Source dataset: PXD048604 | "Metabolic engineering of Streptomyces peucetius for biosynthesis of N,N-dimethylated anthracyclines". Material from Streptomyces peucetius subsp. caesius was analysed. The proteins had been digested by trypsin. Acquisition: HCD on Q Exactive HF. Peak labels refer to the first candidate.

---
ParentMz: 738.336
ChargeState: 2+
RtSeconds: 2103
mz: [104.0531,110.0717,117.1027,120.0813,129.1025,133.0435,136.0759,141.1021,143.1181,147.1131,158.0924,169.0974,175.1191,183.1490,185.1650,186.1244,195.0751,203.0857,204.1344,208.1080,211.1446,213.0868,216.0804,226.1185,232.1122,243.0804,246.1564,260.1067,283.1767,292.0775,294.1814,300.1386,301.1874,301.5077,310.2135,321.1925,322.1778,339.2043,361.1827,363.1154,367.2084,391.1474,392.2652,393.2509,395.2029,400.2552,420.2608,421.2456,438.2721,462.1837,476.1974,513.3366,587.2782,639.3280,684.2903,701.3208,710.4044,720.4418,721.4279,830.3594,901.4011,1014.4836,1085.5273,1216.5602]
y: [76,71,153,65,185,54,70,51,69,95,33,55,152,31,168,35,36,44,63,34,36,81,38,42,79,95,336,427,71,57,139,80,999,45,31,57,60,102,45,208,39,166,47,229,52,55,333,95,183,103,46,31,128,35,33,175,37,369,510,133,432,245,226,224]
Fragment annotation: immonium M 104.0531, immonium C(cam) 133.0435, y1-NH3 158.0924, y1 175.1191, a2 232.1122, y2 246.1564, b2 260.1067, y3 361.1827, int(C(+57.02)MA) 363.1154, b3 391.1474, b4 462.1837, int(C(+57.02)MAI) 476.1974, y5 587.2782, y6-NH3 684.2903, y6 701.3208, y7 830.3594, y8 901.4011, y9 1014.4836, y10 1085.5273, y11 1216.5602
Best match: VC(+57.02)MAIAENPEDAR - 0.99
Molecular formula: C59H98N18O22S2
Intensity explained: 39%
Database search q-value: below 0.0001
Neutral mass: 1474.657 Da